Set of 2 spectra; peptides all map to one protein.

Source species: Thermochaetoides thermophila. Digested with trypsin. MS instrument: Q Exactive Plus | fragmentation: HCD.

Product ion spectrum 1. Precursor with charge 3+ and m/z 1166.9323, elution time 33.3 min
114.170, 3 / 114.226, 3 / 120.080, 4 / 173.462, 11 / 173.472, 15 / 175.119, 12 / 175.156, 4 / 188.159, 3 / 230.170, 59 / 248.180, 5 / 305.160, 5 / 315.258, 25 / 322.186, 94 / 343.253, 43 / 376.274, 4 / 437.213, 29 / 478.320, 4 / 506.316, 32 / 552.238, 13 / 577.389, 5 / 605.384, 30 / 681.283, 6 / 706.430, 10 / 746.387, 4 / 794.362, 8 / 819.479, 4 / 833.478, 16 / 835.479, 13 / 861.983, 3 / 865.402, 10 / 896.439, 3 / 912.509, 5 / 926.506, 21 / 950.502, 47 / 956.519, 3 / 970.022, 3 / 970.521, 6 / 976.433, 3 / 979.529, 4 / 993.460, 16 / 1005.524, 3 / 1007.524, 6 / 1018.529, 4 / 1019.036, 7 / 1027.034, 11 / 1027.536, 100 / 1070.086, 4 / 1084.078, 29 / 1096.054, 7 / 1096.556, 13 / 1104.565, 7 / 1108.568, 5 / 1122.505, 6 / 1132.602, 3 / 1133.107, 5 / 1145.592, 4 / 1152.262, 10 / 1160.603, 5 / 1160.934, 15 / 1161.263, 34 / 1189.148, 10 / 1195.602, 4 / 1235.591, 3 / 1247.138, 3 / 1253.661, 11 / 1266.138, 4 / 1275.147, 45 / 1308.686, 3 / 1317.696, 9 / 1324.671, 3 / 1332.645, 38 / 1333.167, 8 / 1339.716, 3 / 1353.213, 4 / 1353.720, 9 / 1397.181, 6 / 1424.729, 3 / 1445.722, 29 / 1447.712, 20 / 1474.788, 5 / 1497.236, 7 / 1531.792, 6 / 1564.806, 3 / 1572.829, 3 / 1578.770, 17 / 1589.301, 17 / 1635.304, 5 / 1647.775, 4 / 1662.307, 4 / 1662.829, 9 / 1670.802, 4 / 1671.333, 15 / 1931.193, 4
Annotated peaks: 175.12: y1+ +R; 322.19: y2+ +F; 437.21: y3+ +D; 552.24: y4+ +D; 681.28: y5+ +E; 794.36: y6+ +L; 865.40: y7+ +A; 993.46: y8+ +Q; 1122.51: y9+ +E; 1235.59: y10+ +L; 1332.65: y11+ +P; 1445.72: y12+ +L; 1647.78: y14+ +SD; 1096.05: y17++ +K(+229.16)GE; 1275.15: y21++; 1397.18: y23++ +EN(+0.98); 1447.71: y24++ +T; 1497.24: y25++ +V; 1578.77: y26++ +Y; 343.25: b1+ +(+229.16)-I; 506.32: b2+ +Y; 605.38: b3+ +V; 706.43: b4+ +T; 835.48: b5+ +E; 950.50: b6+ +N(+0.98); 1007.52: b7+ +G; 1108.57: b8+ +T; 1195.60: b9+ +S; 1308.69: b10+ +L; 833.48: b11++ +K(+229.16); 861.98: b12++ +G; 926.51: b13++ +E; 970.02: b14++ +S; 1027.54: b15++ +D; 1084.08: b16++ +L; 1132.60: b17++ +P; 1189.15: b18++ +L; 1253.66: b19++ +E; 1317.70: b20++ +Q; 1353.21: b21++ +A; 1531.79: b24++ +LED; 1589.30: b25++ +D; 1662.83: b26++ +F; 305.16: y2-NH3+; 976.43: y8-NH3+; 1266.14: y21-H2O++; 1018.53: b15-H2O++; 315.26: a1+; 478.32: a2+; 577.39: a3+; 979.53: a7+; 1160.93: prec-H2O+++; 1161.26: prec-NH3+++; 120.08: Imm-F; 230.17: whole tag; 970.52: b14++ iso1; 1019.04: b15-H2O++ iso1; 1096.56: y17++ iso1; 1133.11: b17++ iso1; 1353.72: b21++ iso1
Ranking:
1. (+229.16)-IYVTEN(+0.98)GTSLK(+229.16)GESDLPLEQALEDDFR - 99%

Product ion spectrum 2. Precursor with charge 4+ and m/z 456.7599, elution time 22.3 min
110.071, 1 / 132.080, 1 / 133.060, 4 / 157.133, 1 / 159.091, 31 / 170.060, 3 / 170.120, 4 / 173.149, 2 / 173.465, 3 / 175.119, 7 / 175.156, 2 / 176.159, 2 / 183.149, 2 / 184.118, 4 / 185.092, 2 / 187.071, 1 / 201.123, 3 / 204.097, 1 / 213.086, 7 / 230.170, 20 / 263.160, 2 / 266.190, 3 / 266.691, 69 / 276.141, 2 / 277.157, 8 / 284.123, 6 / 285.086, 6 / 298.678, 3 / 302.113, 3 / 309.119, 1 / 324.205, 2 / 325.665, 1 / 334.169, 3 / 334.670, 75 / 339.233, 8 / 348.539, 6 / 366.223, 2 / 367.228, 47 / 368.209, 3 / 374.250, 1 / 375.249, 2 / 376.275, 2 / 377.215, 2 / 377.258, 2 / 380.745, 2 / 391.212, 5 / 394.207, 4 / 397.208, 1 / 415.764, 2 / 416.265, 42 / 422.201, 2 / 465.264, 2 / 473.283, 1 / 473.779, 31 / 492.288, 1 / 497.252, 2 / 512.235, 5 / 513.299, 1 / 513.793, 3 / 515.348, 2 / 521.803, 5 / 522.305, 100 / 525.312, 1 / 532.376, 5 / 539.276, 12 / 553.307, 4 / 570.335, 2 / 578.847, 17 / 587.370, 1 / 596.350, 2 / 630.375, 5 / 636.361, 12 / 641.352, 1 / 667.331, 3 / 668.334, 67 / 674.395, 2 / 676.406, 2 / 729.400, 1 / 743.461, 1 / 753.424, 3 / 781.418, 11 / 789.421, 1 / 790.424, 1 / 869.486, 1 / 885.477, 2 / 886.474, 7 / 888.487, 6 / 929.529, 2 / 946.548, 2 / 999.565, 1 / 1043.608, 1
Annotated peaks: 175.12: y1+ +R; 532.38: y2+ +K(+229.16); 266.69: y2++; 324.21: y3++ +D; 380.75: y4++ +L; 416.27: y5++ +A; 946.55: y6+ +D; 473.78: y6++; 1043.61: y7+ +P; 522.31: y7++; 348.54: y7+++; 578.85: y8++ +L; 636.36: y9++ +D; 729.40: y10++ +W; 367.23: b1+ +(+229.16)-H; 184.12: b1++; 553.31: b2+ +W; 277.16: b2++; 668.33: b3+ +D; 334.67: b3++; 781.42: b4+ +L; 391.21: b4++; 497.25: b6++ +PD; 515.35: y2-NH3+; 630.38: y3-NH3+; 743.46: y4-NH3+; 929.53: y6-NH3+; 465.26: y6-NH3++; 513.30: y7-H2O++; 513.79: y7-NH3++; 570.34: y8-NH3++; 325.67: b3-H2O++; 339.23: a1+; 525.31: a2+; 753.42: a4+; 185.09: int PD-CO; 187.07: int DA; 213.09: int PD; 284.12: int PDA; 302.11: int WD; 397.21: int LPDA; 512.24: int PDALD; 869.49: int PDALDK(+229.16); 110.07: Imm-H; 159.09: Imm-W; 230.17: whole tag
Ranking:
1. (+229.16)-HWDLPDALDK(+229.16)R - 99%

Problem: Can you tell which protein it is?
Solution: beta-glucosidase (CTHT_0070390, G0SHK8, Chaetomium thermophilum).

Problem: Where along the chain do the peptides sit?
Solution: HWDLPDALDKR (120-130), IYVTENGTSLKGESDLPLEQALEDDFR (373-399).

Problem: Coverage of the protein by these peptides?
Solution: They cover 8% of the protein, 38 of its 500 residues.